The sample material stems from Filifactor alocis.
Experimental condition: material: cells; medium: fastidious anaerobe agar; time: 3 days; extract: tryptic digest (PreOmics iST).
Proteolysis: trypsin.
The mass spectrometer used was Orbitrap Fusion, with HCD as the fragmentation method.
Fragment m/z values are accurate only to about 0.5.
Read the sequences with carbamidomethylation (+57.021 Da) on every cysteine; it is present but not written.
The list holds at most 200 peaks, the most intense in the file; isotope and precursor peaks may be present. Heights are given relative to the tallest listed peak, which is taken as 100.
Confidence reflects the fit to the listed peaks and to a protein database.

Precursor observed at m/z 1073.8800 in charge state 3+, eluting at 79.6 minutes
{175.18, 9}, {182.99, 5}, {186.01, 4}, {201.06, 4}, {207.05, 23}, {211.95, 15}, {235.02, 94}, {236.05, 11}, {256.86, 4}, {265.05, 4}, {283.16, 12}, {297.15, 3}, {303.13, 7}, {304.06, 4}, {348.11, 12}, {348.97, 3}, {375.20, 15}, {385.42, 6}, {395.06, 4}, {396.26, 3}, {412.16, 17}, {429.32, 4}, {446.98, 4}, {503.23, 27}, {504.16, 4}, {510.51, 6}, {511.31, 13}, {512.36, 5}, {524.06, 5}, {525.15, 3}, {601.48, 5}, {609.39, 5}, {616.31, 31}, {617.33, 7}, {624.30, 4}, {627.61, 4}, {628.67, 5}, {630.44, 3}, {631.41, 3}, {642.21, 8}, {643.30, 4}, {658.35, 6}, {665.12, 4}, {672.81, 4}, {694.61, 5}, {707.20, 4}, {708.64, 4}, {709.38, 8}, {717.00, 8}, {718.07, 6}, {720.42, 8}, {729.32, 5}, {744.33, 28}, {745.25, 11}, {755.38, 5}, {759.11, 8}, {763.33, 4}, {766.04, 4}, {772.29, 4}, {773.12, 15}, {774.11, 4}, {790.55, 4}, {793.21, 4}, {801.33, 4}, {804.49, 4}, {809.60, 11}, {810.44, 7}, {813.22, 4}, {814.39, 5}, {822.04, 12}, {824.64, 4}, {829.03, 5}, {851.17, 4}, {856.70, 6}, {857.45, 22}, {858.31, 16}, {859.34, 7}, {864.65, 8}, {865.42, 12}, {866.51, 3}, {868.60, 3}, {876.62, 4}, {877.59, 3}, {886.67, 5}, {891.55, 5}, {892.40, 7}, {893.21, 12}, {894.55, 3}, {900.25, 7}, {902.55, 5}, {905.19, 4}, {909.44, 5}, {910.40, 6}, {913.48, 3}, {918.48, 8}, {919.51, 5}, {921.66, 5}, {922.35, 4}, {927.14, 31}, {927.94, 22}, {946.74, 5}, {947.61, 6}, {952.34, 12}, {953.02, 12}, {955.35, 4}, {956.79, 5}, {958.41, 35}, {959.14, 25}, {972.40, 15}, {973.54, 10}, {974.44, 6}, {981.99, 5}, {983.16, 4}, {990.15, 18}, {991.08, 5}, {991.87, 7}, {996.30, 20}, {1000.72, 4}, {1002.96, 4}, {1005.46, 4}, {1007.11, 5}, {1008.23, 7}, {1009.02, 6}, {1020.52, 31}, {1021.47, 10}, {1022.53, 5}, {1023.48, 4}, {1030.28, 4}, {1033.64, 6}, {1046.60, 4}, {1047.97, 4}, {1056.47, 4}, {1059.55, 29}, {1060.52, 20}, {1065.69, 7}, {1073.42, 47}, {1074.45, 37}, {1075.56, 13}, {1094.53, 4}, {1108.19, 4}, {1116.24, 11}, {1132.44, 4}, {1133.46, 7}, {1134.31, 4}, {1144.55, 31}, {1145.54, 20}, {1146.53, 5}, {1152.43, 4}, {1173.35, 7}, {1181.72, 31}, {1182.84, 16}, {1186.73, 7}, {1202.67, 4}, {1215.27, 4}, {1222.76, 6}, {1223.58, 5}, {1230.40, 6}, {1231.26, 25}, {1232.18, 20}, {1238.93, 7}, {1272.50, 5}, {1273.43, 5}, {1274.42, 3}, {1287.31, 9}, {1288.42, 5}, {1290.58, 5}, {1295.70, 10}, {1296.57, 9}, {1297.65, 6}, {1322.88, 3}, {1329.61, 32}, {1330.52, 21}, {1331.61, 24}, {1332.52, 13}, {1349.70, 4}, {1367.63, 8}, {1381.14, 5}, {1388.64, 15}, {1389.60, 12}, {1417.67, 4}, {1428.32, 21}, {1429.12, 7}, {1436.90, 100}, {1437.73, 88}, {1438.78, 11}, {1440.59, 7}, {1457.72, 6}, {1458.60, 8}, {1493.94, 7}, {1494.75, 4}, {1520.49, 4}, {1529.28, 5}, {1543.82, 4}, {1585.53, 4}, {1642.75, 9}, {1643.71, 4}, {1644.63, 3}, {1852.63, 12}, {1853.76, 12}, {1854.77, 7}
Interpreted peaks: 175.18 is y(1), 375.20 is y(3), 503.23 is y(4), 616.31 is y(5), 744.33 is y(6), 857.45 is y(7), 1144.55 is y(10), 1272.50 is y(11), 1329.61 is y(12), 1457.72 is y(13), 1642.75 is y(16), 822.04 is y(16)^2, 927.14 is y(18)^2, 1059.55 is y(20)^2, 1116.24 is y(21)^2, 1181.72 is y(22)^2, 1231.26 is y(23)^2, 1295.70 is y(24)^2, 1331.61 is y(25)^2, 1388.64 is y(26)^2, 1436.90 is y(27)^2, 958.41 is y(27)^3, 235.02 is b(2), 348.11 is b(3), 1367.63 is b(12), 1056.47 is y(9)-NH3, 207.05 is a(2), 972.40 is y(8) or b(9)-NH3, 504.16 is y(4)+i, 617.33 is y(5)+i, 745.25 is y(6)+i, 1145.54 is y(10)+i, 1273.43 is y(11)+i, 1330.52 is y(12)+i, 1643.71 is y(16)+i
Proposed peptides:
1. YALPNAEVMIHQPLGGAQGQATDIQIQAER, 0.99
PTMs: none
Precursor mass error: +1.2 ppm
Source protein: ATP-dependent Clp protease proteolytic subunit (clpP, D6GU57)
Organism: Filifactor alocis
Precursor neutral mass: 3218.618 Da
Order not fixed by the main ion series: Y1-A2, H11-Q12, P13-L14, G15-A17, A21-D23, A28-E29